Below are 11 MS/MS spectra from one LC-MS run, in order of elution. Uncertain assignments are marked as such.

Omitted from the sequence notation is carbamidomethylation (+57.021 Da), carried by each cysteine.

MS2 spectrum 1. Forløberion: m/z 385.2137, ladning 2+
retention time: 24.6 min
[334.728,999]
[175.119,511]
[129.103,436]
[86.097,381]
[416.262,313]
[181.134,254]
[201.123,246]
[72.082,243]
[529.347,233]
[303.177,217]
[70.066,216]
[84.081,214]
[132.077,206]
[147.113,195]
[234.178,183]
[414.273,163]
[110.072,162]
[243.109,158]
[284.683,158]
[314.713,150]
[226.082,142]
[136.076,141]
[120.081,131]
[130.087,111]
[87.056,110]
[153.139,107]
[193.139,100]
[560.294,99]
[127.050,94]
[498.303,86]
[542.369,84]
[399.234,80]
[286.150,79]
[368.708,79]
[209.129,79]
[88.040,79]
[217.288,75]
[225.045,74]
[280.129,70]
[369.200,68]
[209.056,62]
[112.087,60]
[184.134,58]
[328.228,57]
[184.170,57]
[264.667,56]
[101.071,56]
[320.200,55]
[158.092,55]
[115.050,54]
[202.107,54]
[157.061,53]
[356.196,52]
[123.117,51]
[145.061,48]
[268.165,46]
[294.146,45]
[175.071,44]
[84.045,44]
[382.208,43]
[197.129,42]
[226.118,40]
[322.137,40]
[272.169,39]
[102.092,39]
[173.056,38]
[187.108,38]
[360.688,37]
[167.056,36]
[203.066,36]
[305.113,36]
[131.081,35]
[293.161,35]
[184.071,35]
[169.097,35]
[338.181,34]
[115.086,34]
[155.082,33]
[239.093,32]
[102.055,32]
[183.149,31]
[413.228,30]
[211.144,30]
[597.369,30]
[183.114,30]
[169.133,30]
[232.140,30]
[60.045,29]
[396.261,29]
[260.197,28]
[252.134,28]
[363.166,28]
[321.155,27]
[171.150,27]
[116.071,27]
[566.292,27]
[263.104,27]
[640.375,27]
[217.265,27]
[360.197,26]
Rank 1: GDVVH[Oxidation]VK
Reliability: possible
Fragment matches: 72.082: imm V, 84.081: imm K-NH3, 88.040: imm D, 110.072: imm H, 129.103: y1-H2O, 130.087: y1-NH3, 145.061: a2, 147.113: y1, 173.056: b2, 382.208: y3-NH3, 399.234: y3, 498.303: y4, 597.369: y5

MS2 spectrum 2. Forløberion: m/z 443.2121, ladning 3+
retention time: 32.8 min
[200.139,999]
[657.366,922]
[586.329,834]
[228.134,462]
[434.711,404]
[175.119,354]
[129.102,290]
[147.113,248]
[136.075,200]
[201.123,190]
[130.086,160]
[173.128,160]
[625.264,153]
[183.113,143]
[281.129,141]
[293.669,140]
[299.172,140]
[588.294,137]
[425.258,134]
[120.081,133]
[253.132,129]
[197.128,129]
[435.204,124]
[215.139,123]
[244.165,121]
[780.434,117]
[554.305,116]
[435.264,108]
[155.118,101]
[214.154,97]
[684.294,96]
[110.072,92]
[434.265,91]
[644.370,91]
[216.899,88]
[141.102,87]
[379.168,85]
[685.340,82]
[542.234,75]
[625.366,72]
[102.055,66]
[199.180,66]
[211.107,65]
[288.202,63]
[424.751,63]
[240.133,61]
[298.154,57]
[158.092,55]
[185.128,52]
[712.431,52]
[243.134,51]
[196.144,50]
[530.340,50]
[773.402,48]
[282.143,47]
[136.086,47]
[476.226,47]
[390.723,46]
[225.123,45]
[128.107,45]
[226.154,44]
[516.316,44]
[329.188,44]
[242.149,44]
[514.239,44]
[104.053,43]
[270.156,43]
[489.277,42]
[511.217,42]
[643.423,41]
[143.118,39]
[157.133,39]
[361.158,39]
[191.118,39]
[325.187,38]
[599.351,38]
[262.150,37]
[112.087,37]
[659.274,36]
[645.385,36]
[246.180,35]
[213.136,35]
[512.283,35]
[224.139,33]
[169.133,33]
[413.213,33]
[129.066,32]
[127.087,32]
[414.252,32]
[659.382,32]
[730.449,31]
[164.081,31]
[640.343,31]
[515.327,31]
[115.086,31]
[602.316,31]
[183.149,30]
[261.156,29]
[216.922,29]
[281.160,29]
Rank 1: [Delta:H(2)C(2)]-HTNYTMEHIR
Reliability: unlikely
Lower-ranked matches: [Delta:H(2)C(2)]-HTNYTMEHLR - unlikely
I/L variants: identical fragment masses.
Fragment matches (best match): 102.055: imm E, 104.053: imm M, 110.072: imm H, 112.087: imm R-NH3, 136.075: imm Y, 136.086: a1, 158.092: y1-NH3, 164.081: b1, 175.119: y1, 213.136: y3(2+), 288.202: y2, 361.158: b3-H2O, 379.168: b3, 425.258: y3, 514.239: a4, 542.234: b4, 554.305: y4, 625.264: b5-H2O, 685.340: y5

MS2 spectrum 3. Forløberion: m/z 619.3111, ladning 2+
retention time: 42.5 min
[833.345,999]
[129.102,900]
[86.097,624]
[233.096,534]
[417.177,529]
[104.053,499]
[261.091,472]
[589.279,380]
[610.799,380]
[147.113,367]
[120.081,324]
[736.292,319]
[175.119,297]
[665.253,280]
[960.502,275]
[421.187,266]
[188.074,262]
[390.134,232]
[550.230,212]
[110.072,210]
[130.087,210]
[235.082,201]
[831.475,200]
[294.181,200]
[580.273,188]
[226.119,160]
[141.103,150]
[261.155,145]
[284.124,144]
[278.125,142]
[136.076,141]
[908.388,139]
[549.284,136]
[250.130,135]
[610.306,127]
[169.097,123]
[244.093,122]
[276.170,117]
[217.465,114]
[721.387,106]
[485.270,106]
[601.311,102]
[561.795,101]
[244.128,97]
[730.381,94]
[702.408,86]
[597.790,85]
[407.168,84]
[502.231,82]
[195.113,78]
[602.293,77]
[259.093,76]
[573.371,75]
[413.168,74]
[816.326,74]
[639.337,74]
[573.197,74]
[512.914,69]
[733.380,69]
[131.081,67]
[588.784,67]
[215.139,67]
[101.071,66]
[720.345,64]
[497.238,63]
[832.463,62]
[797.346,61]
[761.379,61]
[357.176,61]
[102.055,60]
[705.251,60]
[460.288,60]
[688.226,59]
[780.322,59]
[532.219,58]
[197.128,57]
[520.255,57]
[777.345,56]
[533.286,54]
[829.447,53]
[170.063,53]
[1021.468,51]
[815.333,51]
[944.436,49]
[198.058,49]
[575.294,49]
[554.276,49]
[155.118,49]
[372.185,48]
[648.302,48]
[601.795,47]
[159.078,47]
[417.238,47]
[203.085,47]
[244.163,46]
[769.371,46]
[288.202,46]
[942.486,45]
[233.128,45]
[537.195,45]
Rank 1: [Delta:H(2)C(2)]-NHEEEITALR
Reliability: likely
Fragment matches: 86.097: imm L/I, 102.055: imm E, 110.072: imm H, 175.119: y1, 250.130: a2, 278.125: b2, 288.202: y2, 407.168: b3, 460.288: y4, 549.284: y9(2+), 573.371: y5, 610.306: prec-H2O(2+), 610.799: prec-NH3(2+), 665.253: b5, 942.486: y8-H2O, 960.502: y8

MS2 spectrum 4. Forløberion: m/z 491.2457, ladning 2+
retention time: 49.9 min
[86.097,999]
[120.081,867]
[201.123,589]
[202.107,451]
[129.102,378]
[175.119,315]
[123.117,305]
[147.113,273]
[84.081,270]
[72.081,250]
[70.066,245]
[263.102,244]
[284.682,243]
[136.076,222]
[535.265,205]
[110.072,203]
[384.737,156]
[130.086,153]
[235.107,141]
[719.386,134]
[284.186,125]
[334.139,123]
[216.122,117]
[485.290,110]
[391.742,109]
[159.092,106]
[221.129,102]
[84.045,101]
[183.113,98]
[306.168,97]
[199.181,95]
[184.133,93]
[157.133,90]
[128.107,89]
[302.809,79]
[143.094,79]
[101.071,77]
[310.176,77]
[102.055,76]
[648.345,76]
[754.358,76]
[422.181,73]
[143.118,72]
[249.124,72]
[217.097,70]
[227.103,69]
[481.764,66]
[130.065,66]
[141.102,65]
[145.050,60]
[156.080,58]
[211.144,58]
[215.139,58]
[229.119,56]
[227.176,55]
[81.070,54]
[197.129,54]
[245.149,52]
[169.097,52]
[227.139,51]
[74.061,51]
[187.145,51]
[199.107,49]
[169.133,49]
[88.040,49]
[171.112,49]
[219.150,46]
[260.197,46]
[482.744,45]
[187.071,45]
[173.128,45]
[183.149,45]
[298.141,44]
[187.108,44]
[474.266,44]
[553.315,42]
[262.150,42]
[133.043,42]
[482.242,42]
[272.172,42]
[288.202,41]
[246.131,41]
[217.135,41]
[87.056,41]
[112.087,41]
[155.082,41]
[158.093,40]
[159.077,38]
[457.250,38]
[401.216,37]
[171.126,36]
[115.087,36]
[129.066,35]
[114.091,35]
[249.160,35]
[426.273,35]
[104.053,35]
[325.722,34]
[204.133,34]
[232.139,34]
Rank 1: FN[Deamidated]AILCSR
Reliability: probable
Modifications: deamidation on N2
Precursor error: +1.9 ppm
Cleavages seen: 6 of 7
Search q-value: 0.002
Fragment matches: 86.097: imm L/I, 112.087: imm R-NH3, 120.081: imm F, 133.043: imm C(cam), 158.093: y1-NH3, 175.119: y1, 235.107: a2, 262.150: y2, 263.102: b2, 334.139: b3, 422.181: y3, 482.242: prec-H2O(2+), 482.744: prec-H2O(2+) iso1, 535.265: y4, 648.345: y5, 719.386: y6

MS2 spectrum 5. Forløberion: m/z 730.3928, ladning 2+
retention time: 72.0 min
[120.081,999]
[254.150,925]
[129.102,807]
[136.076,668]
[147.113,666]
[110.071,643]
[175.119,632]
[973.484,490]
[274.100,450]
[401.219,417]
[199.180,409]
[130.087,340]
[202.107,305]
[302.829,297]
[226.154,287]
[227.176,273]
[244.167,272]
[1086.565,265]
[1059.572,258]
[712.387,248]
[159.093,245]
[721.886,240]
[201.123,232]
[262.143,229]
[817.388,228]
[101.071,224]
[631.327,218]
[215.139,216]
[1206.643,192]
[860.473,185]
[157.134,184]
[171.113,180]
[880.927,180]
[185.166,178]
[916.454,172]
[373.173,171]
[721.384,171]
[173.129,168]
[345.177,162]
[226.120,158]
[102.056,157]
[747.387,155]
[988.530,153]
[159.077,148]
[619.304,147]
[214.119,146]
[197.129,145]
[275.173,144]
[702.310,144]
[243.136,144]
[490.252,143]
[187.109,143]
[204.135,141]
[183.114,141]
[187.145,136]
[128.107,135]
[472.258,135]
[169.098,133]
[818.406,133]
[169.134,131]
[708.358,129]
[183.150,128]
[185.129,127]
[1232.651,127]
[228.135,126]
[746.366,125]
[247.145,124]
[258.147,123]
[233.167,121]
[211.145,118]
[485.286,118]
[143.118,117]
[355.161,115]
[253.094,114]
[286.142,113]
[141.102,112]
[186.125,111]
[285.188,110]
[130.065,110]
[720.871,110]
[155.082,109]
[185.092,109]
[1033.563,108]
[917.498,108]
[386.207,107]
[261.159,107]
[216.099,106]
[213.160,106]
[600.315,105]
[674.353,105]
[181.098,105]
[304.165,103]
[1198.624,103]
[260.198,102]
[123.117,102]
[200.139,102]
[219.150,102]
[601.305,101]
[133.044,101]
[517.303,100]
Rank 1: [Delta:H(2)C(2)]-LNFAQLKEEVDK
Reliability: probable
Modifications: an acetaldehyde adduct on the N-terminus
Precursor error: -0.5 ppm
Cleavages seen: 9 of 11
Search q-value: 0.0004
Fragment matches: 101.071: imm Q, 102.056: imm E, 120.081: imm F, 129.102: y1-H2O, 130.087: y1-NH3, 147.113: y1, 226.154: a2, 254.150: b2, 262.143: y2, 401.219: b3, 472.258: b4, 490.252: y4, 600.315: b5, 619.304: y5, 721.384: prec-H2O(2+), 721.886: prec-NH3(2+), 747.387: y6, 860.473: y7, 988.530: y8, 1059.572: y9, 1206.643: y10

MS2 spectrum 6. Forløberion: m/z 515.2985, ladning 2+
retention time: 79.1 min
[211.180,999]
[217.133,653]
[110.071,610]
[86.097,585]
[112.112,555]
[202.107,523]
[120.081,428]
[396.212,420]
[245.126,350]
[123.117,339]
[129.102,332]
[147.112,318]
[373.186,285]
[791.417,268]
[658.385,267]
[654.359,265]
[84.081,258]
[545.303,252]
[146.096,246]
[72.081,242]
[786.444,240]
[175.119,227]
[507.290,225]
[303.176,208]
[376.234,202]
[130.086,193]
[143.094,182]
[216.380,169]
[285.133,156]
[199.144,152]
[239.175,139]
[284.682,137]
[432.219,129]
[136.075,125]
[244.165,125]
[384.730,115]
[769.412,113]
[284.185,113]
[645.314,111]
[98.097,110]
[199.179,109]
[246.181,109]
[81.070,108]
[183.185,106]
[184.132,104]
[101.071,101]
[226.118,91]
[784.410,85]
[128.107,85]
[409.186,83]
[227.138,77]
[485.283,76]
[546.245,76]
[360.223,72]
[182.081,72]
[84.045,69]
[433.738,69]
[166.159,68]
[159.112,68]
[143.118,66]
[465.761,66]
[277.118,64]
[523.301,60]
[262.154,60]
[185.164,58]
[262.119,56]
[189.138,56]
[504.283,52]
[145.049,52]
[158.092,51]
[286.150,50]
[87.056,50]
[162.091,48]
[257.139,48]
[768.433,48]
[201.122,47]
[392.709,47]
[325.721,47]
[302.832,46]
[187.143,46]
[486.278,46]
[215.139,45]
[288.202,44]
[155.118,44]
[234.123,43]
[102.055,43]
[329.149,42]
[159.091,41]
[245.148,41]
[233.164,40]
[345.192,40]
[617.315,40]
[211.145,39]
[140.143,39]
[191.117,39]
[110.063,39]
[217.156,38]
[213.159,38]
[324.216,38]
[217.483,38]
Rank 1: [Delta:H(2)C(2)]-VLHFFNVK
Reliability: possible
Fragment matches: 72.081: imm V, 84.081: imm K-NH3, 86.097: imm L/I, 87.056: imm N, 98.097: a1, 110.071: imm H, 120.081: imm F, 129.102: y1-H2O, 130.086: y1-NH3, 147.112: y1, 211.180: a2, 239.175: b2, 246.181: y2, 262.154: b4(2+), 360.223: y3, 376.234: b3, 392.709: b6(2+), 396.212: y6(2+), 409.186: internal FFN, 507.290: y4, 523.301: b4, 546.245: internal HFFN, 654.359: y5, 784.410: b6, 791.417: y6

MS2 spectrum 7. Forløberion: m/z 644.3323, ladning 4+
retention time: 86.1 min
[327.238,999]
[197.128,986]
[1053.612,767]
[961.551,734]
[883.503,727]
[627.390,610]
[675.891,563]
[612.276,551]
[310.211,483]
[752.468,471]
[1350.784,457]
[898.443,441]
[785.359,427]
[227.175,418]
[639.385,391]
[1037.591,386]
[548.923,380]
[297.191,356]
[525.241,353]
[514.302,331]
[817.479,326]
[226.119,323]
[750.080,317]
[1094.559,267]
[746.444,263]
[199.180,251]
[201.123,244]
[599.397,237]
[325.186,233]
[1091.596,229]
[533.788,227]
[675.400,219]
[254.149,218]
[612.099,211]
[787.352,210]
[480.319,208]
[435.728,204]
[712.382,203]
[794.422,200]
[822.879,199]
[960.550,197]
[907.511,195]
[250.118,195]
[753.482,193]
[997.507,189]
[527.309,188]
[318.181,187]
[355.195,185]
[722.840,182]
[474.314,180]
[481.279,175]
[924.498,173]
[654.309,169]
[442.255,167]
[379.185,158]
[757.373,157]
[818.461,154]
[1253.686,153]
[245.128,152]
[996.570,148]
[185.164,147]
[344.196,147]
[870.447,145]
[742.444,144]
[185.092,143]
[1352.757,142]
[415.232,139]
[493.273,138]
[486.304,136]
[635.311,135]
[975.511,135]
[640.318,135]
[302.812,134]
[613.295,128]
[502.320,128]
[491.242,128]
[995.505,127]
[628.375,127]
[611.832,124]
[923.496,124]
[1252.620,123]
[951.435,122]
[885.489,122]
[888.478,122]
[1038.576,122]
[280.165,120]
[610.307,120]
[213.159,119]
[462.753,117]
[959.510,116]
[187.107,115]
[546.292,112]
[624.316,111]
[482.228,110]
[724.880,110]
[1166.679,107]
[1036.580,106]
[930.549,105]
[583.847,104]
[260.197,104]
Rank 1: DDQVTVIGAGVTLHEALAAAESLKK with a calcium ion in place of two protons (+37.947 Da) (unlocalised)
Reliability: possible
Fragment matches: 675.400: y6, 722.840: b14(2+), 746.444: y7, 787.352: b15(2+), 817.479: y8, 822.879: b16(2+), 883.503: y18(2+), 930.549: y9

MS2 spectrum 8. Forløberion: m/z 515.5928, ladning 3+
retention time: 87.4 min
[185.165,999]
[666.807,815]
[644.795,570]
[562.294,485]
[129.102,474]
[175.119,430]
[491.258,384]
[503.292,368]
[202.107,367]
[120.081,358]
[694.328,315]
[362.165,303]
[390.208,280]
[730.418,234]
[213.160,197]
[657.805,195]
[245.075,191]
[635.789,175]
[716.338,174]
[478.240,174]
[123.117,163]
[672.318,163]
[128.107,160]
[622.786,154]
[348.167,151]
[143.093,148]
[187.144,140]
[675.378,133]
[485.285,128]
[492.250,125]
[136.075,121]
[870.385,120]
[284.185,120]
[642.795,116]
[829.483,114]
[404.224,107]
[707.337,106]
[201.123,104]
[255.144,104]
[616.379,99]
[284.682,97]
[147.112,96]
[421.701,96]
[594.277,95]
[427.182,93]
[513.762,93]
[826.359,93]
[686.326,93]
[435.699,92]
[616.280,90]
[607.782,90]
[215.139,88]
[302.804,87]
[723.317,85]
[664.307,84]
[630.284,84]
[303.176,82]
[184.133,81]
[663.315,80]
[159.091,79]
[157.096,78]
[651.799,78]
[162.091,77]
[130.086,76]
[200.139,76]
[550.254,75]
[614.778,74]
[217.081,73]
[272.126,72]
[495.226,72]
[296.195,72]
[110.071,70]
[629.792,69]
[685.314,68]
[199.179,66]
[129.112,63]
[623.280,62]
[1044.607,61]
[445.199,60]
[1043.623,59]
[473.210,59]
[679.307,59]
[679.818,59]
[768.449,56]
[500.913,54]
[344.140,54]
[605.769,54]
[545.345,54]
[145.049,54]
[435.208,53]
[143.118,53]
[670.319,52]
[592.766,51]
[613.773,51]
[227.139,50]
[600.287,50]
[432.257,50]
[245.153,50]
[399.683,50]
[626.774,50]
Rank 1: LVTLEEFLASTQR with a calcium ion in place of two protons (+37.947 Da); the site is not settled
Reliability: probable
Fragment matches: 120.081: imm F, 129.112: imm R, 175.119: y1, 185.165: a2, 213.160: b2, 296.195: b3-H2O, 303.176: y2, 404.224: y3, 491.258: y4, 495.226: y8(2+), 562.294: y5, 616.280: y10(2+), 657.805: y11-H2O(2+), 666.807: y11(2+), 675.378: y6, 707.337: y12-H2O(2+), 716.338: y12(2+), 723.317: b6, 870.385: b7

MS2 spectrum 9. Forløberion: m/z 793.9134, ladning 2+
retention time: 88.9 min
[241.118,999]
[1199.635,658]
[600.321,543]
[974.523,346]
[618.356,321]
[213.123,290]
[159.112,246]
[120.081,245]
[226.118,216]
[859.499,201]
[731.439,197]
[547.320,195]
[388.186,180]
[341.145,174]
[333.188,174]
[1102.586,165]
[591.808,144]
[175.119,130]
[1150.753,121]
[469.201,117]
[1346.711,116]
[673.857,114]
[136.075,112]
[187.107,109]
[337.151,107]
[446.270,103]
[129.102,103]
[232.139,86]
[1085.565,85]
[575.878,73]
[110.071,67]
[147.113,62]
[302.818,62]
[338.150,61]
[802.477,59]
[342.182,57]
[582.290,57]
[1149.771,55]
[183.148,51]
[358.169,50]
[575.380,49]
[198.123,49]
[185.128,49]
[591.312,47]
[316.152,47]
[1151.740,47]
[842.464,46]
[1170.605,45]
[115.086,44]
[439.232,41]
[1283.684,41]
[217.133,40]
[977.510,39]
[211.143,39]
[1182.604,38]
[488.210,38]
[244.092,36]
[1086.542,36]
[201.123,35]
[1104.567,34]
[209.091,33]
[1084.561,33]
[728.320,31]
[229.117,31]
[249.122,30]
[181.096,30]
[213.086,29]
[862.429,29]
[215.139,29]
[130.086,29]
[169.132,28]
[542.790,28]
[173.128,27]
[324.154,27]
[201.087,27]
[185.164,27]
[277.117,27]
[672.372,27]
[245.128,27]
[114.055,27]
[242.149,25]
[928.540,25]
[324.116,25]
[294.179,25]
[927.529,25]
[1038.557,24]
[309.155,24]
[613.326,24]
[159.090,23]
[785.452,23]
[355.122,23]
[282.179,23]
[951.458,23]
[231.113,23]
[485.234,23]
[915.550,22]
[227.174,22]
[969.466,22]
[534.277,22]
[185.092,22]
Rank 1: [Delta:H(2)C(2)]-VDFPQDQLATLTGR
Reliability: probable
Modifications: an acetaldehyde adduct on the N-terminus
Precursor error: +1.4 ppm
Cleavages seen: 12 of 13
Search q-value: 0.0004
Fragment matches: 120.081: imm F, 175.119: y1, 185.128: internal LA, 198.123: internal PQ-CO, 213.123: a2, 215.139: internal TL, 217.133: internal FP-CO, 226.118: internal PQ, 232.139: y2, 241.118: b2, 242.149: internal QL, 244.092: internal QD, 245.128: internal FP, 333.188: y3, 341.145: internal PQD, 388.186: b3, 446.270: y4, 469.201: internal PQDQ, 485.234: b4, 488.210: internal DFPQ, 542.790: y10-H2O(2+), 547.320: y5, 582.290: internal PQDQL, 591.312: y11-H2O(2+), 591.808: y11-NH3(2+), 600.321: y11(2+), 618.356: y6, 673.857: y12(2+), 728.320: b6, 731.439: y7, 842.464: y8-NH3, 859.499: y8, 951.458: b8-H2O, 969.466: b8, 974.523: y9, 1085.565: y10-NH3, 1102.586: y10, 1182.604: y11-NH3, 1199.635: y11, 1346.711: y12

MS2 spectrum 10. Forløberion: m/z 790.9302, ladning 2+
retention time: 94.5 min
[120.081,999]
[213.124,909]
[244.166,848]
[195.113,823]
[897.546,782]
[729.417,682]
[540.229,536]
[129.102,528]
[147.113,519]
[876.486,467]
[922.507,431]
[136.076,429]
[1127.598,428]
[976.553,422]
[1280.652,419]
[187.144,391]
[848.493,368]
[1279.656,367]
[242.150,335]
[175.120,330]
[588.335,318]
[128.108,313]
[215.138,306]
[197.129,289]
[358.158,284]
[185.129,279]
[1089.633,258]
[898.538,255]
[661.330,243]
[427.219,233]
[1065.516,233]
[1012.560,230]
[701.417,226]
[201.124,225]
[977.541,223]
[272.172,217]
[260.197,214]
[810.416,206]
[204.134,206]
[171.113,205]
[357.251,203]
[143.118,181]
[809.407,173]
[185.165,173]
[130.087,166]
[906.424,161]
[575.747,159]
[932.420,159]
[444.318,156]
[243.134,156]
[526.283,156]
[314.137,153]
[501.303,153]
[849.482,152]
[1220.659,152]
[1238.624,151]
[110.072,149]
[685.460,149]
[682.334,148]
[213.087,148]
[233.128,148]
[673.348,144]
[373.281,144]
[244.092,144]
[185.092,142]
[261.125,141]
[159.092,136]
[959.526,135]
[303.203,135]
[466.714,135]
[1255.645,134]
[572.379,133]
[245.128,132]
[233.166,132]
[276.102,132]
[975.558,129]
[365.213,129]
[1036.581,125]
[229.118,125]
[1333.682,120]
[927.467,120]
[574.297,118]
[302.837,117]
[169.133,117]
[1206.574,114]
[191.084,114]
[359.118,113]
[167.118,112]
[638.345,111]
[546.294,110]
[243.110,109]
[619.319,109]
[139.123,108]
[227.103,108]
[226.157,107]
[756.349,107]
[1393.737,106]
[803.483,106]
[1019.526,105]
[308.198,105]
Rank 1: [Acetyl]-LGLQDDPDLQALLK
Reliability: likely
Fragment matches: 128.108: a1, 129.102: y1-H2O, 130.087: y1-NH3, 147.113: y1, 185.129: a2, 195.113: b2-H2O, 213.124: b2, 260.197: y2, 308.198: b3-H2O, 359.118: internal QDD, 373.281: y3, 444.318: y4, 572.379: y5, 619.319: y11-H2O(2+), 685.460: y6, 897.546: y8, 1012.560: y9, 1127.598: y10, 1238.624: y11-NH3, 1255.645: y11

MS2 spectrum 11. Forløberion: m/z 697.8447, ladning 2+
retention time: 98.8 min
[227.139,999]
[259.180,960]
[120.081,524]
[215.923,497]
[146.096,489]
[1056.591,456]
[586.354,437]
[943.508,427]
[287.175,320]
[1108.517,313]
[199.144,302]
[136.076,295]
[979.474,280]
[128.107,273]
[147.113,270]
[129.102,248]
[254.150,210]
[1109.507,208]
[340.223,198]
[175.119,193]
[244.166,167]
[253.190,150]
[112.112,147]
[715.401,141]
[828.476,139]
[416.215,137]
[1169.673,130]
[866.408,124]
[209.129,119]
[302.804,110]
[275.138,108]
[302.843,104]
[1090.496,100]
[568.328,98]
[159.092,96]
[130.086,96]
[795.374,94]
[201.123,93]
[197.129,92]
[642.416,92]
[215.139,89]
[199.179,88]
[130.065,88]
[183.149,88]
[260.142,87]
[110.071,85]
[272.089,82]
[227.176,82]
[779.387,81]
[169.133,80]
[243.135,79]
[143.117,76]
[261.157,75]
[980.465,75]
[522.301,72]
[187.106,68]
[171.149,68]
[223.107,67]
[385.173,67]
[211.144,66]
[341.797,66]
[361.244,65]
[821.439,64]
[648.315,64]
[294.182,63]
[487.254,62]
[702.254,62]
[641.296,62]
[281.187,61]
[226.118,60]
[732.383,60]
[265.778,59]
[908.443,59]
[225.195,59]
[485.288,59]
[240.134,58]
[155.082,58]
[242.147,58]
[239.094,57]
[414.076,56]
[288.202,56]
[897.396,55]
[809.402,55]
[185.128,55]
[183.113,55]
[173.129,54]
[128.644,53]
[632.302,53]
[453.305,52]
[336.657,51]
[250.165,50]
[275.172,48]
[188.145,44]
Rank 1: [Delta:H(2)C(2)]-LFEAEEQDLFK
Reliability: likely
Fragment matches: 112.112: a1, 120.081: imm F, 129.102: y1-H2O, 130.086: y1-NH3, 147.113: y1, 259.180: a2, 287.175: b2, 294.182: y2, 416.215: b3, 487.254: b4, 779.387: y6, 908.443: y7, 979.474: y8, 1090.496: y9-H2O, 1108.517: y9

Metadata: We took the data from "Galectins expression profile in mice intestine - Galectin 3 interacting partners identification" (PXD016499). Organism(s): Mus musculus. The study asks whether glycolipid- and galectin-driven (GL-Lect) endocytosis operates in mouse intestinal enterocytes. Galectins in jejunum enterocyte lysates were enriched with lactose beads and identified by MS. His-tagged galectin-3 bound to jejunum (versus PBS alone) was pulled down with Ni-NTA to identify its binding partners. Sample conditions: strain: C57BL/6; material: jejunum enterocytes. Cleaved with trypsin. Dissociation method: HCD.